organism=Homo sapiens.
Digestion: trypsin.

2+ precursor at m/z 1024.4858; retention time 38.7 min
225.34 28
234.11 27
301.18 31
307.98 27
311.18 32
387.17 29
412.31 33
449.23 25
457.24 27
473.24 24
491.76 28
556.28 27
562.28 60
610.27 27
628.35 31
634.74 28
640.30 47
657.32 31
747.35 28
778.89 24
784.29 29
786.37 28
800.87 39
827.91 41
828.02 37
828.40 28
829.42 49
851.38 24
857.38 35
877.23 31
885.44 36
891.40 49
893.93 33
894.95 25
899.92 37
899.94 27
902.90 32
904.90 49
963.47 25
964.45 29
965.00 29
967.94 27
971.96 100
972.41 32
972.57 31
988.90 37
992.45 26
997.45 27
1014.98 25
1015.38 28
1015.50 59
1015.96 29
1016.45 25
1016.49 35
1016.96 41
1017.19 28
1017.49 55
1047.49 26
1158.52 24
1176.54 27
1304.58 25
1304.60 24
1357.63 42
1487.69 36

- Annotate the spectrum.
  {"234.11": "y2", "562.28": "y5", "891.40": "y8", "1176.54": "y10", "1304.60": "y11", "967.94": "y16^2", "1357.63": "b11", "800.87": "b13^2", "851.38": "b14^2", "971.96": "b16^2", "1158.52": "y10-H2O", "1015.96": "precursor-NH3^2", "457.24": "NTLQ internal"}

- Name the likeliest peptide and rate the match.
  LQEEMLQREEAENTLQS - 0.99

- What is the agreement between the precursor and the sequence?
  theoretical_mz=1024.4837; error=+2.1 ppm.

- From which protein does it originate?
  Vimentin (VIM, P08670), residues 189 to 205.

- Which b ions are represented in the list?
  b11, b13, b14 and b16.

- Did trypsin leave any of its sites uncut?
  1 missed: after R8.